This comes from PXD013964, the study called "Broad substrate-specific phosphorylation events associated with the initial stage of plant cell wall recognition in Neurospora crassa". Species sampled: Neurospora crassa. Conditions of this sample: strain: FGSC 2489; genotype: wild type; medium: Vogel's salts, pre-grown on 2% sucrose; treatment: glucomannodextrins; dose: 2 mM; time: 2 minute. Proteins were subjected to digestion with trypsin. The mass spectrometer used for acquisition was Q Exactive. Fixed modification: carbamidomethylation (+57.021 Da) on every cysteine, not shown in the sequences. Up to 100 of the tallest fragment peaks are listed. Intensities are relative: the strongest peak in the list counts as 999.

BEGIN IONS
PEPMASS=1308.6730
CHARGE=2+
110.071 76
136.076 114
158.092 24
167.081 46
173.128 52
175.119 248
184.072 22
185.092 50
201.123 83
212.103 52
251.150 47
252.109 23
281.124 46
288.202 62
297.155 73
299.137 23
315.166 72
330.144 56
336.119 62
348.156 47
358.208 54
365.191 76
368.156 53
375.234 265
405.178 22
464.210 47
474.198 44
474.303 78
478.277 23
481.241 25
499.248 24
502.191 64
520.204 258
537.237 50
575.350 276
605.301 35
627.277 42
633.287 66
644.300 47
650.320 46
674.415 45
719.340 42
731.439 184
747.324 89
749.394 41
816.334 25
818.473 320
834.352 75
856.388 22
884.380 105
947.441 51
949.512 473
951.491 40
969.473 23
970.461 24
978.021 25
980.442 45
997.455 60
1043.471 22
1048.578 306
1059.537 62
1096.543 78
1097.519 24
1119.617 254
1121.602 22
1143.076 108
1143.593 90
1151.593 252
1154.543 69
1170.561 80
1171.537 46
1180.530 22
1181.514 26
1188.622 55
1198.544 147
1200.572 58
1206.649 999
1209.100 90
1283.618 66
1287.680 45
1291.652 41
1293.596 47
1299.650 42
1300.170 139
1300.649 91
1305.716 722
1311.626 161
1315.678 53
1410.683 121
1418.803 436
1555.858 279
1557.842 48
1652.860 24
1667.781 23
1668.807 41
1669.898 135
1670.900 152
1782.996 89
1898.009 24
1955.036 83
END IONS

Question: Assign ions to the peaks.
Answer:
  110.071 H immonium
  136.076 Y immonium
  158.092 y1-NH3
  167.081 internal-PS-H2O
  173.128 a2
  175.119 y1
  185.092 internal-PS
  201.123 b2
  212.103 internal-NP
  251.150 internal-HL
  252.109 internal-NH
  288.202 y2
  297.155 b3-H2O
  315.166 b3
  330.144 internal-PSY-H2O
  336.119 internal-YGD
  348.156 internal-PSY
  358.208 y3-NH3
  365.191 internal-LNH
  375.234 y3
  405.178 internal-PSYG
  474.303 y4
  478.277 internal-LNHL
  481.241 b5-H2O
  499.248 b5
  520.204 internal-PSYGD
  575.350 y5
  633.287 internal-PSYGDL
  644.300 b6-H2O
  674.415 y6
  719.340 b7
  731.439 y7
  818.473 y8
  834.352 b8
  947.441 b9
  949.512 y9
  978.021 y19++
  1043.471 b10-H2O
  1048.578 y10
  1119.617 y11
  1143.076 y22-NH3++
  1151.593 y22++
  1180.530 b11-H2O
  1181.514 b11-NH3
  1198.544 b11
  1206.649 y12
  1300.170 p-NH3++
  1305.716 y13
  1311.626 b12
  1410.683 b13
  1418.803 y14
  1555.858 y15
  1652.860 y16-NH3
  1669.898 y16
  1670.900 y16 M+1
  1782.996 y17
  1898.009 y18
  1955.036 y19

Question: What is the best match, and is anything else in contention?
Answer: LSNPSYGDLNHLVSAVMSGVTVSLR (confident, 99%)

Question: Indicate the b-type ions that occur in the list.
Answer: b2, b3, b5, b7, b8, b9, b11, b12 and b13.

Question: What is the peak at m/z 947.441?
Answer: m/z 947.441 is labelled b9, which refers to the first 9 residues (LSNPSYGDL), charge 1+.

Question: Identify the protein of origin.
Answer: Tubulin beta chain (tub-2, P05220), residues 217 to 241.